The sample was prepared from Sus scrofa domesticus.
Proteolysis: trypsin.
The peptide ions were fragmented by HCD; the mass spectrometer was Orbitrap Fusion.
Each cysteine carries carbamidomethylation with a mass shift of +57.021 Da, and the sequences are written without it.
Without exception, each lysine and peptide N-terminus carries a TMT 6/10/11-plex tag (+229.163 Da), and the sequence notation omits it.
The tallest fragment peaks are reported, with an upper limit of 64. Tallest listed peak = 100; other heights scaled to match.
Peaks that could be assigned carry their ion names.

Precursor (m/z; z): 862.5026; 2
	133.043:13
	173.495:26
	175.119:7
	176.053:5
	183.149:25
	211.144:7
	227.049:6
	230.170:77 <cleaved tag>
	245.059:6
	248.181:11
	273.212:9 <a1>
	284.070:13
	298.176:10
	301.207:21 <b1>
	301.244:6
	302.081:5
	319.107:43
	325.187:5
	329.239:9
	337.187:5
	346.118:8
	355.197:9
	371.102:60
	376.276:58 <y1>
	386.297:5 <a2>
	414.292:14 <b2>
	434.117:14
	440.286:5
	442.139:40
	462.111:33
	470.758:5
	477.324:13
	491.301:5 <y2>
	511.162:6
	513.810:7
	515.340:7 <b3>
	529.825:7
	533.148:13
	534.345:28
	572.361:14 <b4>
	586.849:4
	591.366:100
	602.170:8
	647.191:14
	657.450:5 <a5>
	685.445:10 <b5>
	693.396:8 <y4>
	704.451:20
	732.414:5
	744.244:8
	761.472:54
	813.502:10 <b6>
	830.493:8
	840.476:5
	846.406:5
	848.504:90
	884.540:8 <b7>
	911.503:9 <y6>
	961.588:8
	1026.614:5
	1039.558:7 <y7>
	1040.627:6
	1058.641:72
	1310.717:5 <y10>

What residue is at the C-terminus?
K (lysine).

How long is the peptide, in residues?
Residues: 12.

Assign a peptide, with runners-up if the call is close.
AITGIQAFTTDK 0.99

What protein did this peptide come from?
Glutaryl-CoA dehydrogenase, mitochondrial (GCDH, P81140), residues 397 to 408; the same sequence is also encoded elsewhere (other genes: 3).

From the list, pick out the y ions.
y1, y2, y4, y6, y7 and y10.